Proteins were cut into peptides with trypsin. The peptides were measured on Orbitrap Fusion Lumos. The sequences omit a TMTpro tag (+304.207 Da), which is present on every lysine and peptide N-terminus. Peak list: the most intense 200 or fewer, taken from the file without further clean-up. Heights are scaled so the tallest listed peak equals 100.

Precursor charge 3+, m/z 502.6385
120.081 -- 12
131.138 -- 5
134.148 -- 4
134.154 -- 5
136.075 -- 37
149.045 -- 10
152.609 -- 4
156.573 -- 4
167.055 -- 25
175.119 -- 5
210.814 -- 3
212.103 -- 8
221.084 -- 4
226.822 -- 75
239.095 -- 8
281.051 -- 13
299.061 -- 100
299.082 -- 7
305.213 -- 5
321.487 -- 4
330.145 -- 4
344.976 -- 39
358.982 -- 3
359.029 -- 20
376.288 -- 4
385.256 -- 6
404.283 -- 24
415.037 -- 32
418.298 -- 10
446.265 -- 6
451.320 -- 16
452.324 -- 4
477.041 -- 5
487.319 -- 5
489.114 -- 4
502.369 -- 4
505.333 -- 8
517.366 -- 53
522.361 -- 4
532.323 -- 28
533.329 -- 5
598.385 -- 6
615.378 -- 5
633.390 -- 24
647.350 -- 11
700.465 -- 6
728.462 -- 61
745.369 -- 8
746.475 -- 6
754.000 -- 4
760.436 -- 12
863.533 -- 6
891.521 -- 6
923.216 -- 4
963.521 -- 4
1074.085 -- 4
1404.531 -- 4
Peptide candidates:
1) ISQILDFPLR (confident, 99%)
Mass error: -0.1 ppm
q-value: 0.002
Measured neutral mass: 1504.894 Da
Fragment ions: 120.081 imm F; 131.138 reporter; 134.148 reporter; 134.154 reporter; 175.119 y1; 305.213 cleaved tag; 385.256 y3; 418.298 b1; 487.319 b2-H2O; 505.333 b2; 532.323 y4; 533.329 y4 isotope; 615.378 b3-H2O; 633.390 b3; 647.350 y5; 728.462 b4-H2O; 746.475 b4; 760.436 y6